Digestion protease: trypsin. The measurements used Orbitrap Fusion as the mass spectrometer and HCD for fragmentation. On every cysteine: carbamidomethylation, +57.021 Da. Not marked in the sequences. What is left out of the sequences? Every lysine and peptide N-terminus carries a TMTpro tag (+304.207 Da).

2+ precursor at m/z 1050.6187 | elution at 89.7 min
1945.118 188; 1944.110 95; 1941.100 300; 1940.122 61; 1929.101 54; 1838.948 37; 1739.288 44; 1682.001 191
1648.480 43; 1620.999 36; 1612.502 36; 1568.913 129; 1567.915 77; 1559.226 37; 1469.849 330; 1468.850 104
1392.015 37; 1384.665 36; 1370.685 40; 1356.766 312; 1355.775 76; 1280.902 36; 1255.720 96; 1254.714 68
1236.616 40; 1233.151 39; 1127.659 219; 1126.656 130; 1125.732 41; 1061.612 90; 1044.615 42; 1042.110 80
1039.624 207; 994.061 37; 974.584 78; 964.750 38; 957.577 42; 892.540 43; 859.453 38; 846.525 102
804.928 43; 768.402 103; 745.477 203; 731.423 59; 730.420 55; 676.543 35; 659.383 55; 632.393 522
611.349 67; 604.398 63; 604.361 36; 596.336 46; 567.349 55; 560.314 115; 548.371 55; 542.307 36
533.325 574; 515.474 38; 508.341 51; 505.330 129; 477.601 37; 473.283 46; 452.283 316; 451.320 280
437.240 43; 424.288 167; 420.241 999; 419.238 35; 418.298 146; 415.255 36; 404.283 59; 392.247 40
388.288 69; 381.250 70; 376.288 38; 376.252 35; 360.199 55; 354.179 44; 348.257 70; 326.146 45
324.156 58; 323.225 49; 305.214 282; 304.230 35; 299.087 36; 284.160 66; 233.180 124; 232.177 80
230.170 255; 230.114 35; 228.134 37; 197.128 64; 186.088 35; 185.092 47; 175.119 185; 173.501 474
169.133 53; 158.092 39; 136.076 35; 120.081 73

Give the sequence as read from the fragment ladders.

Precursor m/z 1050.6187, charge 2+, neutral mass 2099.223 Da.

The y ions, taken from the C-terminus, build up from water plus a proton (19.018):
y1 175.119: +156.101 = R
y3 360.199: +185.080 = a gap consistent with A + N, or G + Q
y4 473.283: +113.084 = L/I
y5 560.314: +87.031 = S
y6 659.383: +99.069 = V
y7 730.420: +71.037 = A
y ion 1039.624: +309.204 = residues not identified by this step
y ion 1126.656: +87.032 = S
y ion 1254.714: +128.058 = Q
y ion 1355.775: +101.061 = T
y ion 1468.850: +113.075 = L/I
y ion 1567.915: +99.065 = V
Taking the last y ion from MH+ leaves 532.32 = a gap consistent with D + L/I, or E + V, or M + P, after taking off the terminal +304.21

b ladder from the N-terminus, baseline proton = 1.007:
b1 420.241: +419.234 = D with the terminal +304.21
b2 533.325: +113.084 = L/I
b3 632.393: +99.068 = V
b4 745.477: +113.084 = L/I
b5 846.525: +101.048 = T
b6 974.584: +128.059 = Q
b7 1061.612: +87.028 = S

Partial sequence: DLVLTQS{309.204}AVSL{185.080}R. L stands for leucine or isoleucine, which have the same mass.

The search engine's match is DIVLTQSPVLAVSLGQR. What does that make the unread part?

309.204 Da is PVL, whose residues add up to 309.205.
185.080 Da is GQ, whose residues add up to 185.080.
The peptide's calculated mass is 2099.227 Da.

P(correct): 0.99
Peak annotations:
y1-NH3 158.092
y1 175.119
internal SPV 284.160
cleaved tag 305.214
y3 360.199
internal PVLA 381.250
a1 392.247
b1 420.241
y4 473.283
a2 505.330
b2 533.325
y5-H2O 542.307
y5 560.314
internal PVLAVS 567.349
a3 604.398
b3 632.393
y6 659.383
y7 730.420
b4 745.477
b5 846.525
b6 974.584
y10 1039.624
precursor-NH3++ 1042.110
b7 1061.612
y11 1126.656
y12 1254.714
y12 isotope 1255.720
y13 1355.775
y14 1468.850
y15 1567.915
y15 isotope 1568.913